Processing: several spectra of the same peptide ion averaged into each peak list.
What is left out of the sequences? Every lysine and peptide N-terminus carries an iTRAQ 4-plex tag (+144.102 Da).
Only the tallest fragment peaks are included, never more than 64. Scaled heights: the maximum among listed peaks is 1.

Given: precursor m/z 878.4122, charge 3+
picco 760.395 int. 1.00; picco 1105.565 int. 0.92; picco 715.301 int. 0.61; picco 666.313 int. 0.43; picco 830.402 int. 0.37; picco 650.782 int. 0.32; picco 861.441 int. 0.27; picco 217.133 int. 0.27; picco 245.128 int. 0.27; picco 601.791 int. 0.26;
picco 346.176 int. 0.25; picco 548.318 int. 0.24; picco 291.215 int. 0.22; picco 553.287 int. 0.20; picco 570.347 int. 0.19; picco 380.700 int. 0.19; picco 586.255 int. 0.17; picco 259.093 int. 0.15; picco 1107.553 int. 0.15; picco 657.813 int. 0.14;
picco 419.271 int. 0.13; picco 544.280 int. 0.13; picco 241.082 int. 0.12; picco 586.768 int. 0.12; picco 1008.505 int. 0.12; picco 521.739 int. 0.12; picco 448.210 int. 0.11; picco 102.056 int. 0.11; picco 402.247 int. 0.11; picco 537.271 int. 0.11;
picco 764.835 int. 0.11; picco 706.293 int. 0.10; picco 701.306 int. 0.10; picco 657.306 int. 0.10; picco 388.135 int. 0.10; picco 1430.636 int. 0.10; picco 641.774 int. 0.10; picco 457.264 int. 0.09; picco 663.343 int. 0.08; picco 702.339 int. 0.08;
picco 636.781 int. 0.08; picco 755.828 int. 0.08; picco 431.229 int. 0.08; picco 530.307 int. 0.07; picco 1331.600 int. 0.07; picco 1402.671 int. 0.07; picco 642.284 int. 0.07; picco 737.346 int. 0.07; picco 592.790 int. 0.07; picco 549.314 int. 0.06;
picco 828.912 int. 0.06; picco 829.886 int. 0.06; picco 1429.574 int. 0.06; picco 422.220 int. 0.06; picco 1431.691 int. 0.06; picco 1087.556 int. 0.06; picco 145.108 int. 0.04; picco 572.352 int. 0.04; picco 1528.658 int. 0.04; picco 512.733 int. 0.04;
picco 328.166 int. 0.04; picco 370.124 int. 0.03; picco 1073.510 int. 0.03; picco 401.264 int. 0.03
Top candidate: RSS(ph)ISGTEEEEVPFTPDEQK (toss-up, 45%); else RS(ph)SISGTEEEEVPFTPDEQK (long shot, 35%); else RSSIS(ph)GTEEEEVPFTPDEQK (long shot, 15%); else RSSISGT(ph)EEEEVPFTPDEQK (long shot, 5%)
From protein: Zinc finger protein 185 (Znf185, Q62394)
Position in protein: 16-35
Taxon: Mus musculus
Assigned peaks for the first candidate:
291.22,y1+
419.27,y2+
548.32,y3+
663.34,y4+
760.40,y5+
380.70,y5++
861.44,y6+
431.23,y6++
1008.51,y7+
1105.57,y8+
553.29,y8++
521.74,b8++
586.26,b9++
650.78,b10++
1429.57,b11+
715.30,b11++
1528.66,b12+
764.84,b12++
401.26,y2-H2O+
402.25,y2-NH3+
530.31,y3-H2O+
422.22,y6-H2O++
1087.56,y8-H2O+
544.28,y8-H2O++
457.26,b3-H3PO4+
570.35,b4-H3PO4+
737.35,b5-H2O+
448.21,b7-H2O++
512.73,b8-H2O++
537.27,b9-H3PO4++
601.79,b10-H3PO4++
641.77,b10-H2O++
1331.60,b11-H3PO4+
666.31,b11-H3PO4++
706.29,b11-H2O++
755.83,b12-H2O++
217.13,int(PF-CO)
241.08,int(EE-H2O)
245.13,int(PF)
259.09,int(EE)
328.17,int(PFT-H2O)
346.18,int(PFT)
370.12,int(EEE-H2O)
388.14,int(EEE)
102.06,E immonium
145.11,whole tag
549.31,y3+ isotope
642.28,b10-H2O++ isotope

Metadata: The sample derives from Mus musculus. The technique used to fragment the peptides was HCD.